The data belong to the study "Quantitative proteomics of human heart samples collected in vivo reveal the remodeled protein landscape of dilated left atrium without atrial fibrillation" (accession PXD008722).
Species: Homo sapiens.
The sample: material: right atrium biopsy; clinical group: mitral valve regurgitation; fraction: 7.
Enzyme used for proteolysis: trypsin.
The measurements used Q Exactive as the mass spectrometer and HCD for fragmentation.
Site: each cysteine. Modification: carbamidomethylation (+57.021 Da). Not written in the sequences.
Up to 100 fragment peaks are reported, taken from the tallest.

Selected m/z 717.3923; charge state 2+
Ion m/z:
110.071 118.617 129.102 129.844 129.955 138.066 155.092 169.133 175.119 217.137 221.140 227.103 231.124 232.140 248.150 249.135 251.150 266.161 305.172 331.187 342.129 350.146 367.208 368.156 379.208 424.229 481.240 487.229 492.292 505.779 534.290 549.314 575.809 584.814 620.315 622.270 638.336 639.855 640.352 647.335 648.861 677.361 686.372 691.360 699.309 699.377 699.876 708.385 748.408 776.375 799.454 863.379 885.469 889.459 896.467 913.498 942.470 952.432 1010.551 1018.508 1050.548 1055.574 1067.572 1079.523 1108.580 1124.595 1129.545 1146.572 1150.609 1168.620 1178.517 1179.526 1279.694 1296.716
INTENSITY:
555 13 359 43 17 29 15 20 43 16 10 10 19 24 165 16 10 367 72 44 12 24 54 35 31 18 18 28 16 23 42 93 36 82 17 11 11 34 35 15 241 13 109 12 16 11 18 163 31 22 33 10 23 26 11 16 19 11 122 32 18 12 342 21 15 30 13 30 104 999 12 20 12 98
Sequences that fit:
- HKTGPNLHGLFGR (confidence 99%)
Calculated mass: 1432.7688 Da; Matched intensity: 77%; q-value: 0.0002; Precursor neutral mass: 1432.770 Da; Order taken from the database: none
Annotation: 175.119 y1; 232.140 y2; 379.208 y3; 492.292 y4; 549.314 y5; 686.372 y6; 799.454 y7; 913.498 y8; 1010.551 y9; 505.779 y9^2+; 1067.572 y10; 534.290 y10^2+; 1168.620 y11; 584.814 y11^2+; 1296.716 y12; 648.861 y12^2+; 266.161 b2; 367.208 b3; 424.229 b4; 748.408 b7; 885.469 b8; 1055.574 b10; 896.467 y8-17; 1050.548 y10-17; 1150.609 y11-18; 575.809 y11-18^2+; 1279.694 y12-17; 639.855 y12-18^2+; 640.352 y12-17^2+; 248.150 b2-18; 249.135 b2-17; 708.385 precursor-18^2+; 251.150 int(LH); 110.071 imm H